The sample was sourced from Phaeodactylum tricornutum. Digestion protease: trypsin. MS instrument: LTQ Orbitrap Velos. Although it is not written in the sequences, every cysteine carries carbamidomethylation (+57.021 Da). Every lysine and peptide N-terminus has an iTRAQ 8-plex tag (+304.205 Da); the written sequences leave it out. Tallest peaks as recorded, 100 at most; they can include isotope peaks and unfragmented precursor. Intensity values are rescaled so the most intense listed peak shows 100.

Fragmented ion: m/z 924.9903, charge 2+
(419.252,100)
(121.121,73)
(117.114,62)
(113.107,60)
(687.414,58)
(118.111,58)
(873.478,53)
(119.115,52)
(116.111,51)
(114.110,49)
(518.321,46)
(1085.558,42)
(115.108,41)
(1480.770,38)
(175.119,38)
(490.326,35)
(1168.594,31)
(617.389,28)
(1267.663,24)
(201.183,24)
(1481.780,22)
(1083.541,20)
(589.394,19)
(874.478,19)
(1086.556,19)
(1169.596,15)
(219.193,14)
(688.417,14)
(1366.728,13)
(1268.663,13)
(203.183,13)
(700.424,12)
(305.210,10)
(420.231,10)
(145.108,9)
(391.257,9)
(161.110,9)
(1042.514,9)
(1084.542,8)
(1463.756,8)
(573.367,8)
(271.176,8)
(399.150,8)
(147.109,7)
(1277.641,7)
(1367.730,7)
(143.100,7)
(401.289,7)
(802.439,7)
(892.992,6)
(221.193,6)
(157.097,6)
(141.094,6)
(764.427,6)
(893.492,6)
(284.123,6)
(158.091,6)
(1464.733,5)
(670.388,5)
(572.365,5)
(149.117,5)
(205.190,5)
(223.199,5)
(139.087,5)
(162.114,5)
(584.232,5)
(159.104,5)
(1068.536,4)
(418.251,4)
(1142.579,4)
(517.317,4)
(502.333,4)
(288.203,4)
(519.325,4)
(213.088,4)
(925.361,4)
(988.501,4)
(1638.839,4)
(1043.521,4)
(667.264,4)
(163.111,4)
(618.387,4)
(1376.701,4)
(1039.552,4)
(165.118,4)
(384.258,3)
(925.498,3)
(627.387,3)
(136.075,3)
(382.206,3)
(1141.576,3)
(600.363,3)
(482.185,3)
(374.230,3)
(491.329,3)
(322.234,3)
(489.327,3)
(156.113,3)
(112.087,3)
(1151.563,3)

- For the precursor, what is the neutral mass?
  From (m/z − 1.00728) × 2 we get 1847.966 Da.

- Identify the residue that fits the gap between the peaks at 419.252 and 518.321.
  Taking the difference yields 99.069, in agreement with valine (V), residue mass 99.068.

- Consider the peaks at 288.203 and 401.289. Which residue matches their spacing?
  The match is leucine or isoleucine (L/I): gap 113.086, residue mass 113.084.

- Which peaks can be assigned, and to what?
  112.087: imm. R-NH3; 113.107: reporter ion; 114.110: reporter ion; 115.108: reporter ion; 116.111: reporter ion; 117.114: reporter ion; 118.111: reporter ion; 119.115: reporter ion; 121.121: reporter ion; 158.091: y1-NH3; 175.119: y1; 213.088: int. PD; 271.176: y2-NH3; 284.123: int. PDA; 288.203: y2; 305.210: intact tag; 384.258: y3-NH3; 391.257: a1; 399.150: int. PDAD; 401.289: y3; 419.252: b1; 490.326: a2; 491.329: a2 isotope; 502.333: y4; 518.321: b2; 519.325: b2 isotope; 573.367: y5; 584.232: int. PDADNA; 589.394: a3; 600.363: b3-NH3; 617.389: b3; 618.387: b3 isotope; 670.388: y6-NH3; 687.414: y6; 688.417: y6 isotope; 700.424: b4-CH4SO; 764.427: b4; 802.439: y7; 873.478: y8; 874.478: y8 isotope; 892.992: prec-CH4SO 2+; 893.492: prec-CH4SO 2+ isotope; 988.501: y9; 1068.536: y10-NH3; 1085.558: y10; 1086.556: y10 isotope; 1168.594: y11-CH4SO; 1169.596: y11-CH4SO isotope; 1267.663: y12-CH4SO; 1268.663: y12-CH4SO isotope; 1366.728: y13-CH4SO; 1367.730: y13-CH4SO isotope

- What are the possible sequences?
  {"NVVM[Oxidation]PDADNATLLR": 0.99}

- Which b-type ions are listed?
  b1, b2, b3 and b4.

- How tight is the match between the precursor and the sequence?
  By calculation the m/z is 924.9932, which means an error of -3.1 ppm.